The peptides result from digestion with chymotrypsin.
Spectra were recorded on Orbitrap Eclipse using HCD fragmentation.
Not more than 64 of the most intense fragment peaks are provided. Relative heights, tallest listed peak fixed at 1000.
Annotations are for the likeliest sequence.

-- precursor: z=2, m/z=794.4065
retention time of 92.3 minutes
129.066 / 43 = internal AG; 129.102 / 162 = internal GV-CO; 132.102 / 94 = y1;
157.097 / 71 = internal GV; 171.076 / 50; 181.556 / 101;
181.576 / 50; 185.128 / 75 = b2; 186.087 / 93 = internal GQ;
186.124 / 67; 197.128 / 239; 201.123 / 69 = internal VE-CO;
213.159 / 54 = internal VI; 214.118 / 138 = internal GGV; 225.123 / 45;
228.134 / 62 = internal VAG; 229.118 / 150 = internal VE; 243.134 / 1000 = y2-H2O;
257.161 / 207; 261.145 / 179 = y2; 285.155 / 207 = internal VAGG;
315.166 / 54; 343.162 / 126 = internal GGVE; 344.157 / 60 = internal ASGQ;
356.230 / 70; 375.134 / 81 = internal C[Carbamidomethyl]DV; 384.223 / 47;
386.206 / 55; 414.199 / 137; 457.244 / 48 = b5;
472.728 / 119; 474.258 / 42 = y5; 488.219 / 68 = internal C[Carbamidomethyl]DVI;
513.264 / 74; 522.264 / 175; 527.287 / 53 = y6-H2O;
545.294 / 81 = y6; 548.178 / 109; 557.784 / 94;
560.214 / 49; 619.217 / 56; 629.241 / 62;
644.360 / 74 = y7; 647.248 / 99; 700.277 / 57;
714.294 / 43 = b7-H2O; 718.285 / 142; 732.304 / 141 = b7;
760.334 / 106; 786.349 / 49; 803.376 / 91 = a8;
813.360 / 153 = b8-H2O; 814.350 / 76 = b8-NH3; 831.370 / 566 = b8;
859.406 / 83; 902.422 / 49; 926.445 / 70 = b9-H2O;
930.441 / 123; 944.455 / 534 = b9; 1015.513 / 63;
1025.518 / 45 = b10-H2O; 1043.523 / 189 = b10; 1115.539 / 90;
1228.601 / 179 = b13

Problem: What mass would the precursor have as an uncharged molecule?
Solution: 1586.798 Da, from (m/z − 1.00728) × 2.

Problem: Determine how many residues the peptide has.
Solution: It has 16 residues.

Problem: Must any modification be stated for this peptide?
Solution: Modified: yes (carbamidomethylation on C6).

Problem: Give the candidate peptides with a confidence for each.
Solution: IASGQC[Carbamidomethyl]DVIVAGGVEL
Estimated probability: 0.99
Other contenders: none